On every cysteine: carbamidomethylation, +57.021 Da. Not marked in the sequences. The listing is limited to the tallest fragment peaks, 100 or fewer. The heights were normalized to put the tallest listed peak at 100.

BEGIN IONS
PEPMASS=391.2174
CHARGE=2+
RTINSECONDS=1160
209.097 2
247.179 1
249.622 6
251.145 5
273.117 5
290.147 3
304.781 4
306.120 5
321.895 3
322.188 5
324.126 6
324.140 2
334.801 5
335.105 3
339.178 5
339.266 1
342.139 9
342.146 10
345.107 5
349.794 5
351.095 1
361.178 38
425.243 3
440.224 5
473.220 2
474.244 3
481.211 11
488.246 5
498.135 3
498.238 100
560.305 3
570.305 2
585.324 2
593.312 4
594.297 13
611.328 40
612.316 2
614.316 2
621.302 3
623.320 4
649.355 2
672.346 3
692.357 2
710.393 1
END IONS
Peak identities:
y4++	249.622
y2-NH3	273.117
y2	290.147
internal IHA	322.188
internal HAD	324.126
y3	361.178
y4-NH3	481.211
y4	498.238
y5-H2O	593.312
y5-NH3	594.297
y5	611.328
y6	710.393
ID: AVIHADR, probability 99%
Modifications: none | Elemental formula: C33H56N12O10 | Theoretical neutral mass: 780.4242 Da | Mass error: -5.1 ppm | Share of listed intensity explained: 67% | Backbone bonds with an ion: 5 of 6 | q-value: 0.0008 | Peptide ends: one end was not made by the enzyme

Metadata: The sample is from Caulobacter vibrioides NA1000. Conditions of this sample: strain: NA1000; medium: PYE. The proteins underwent trypsin digestion. What were the spectra measured on? timsTOF Pro.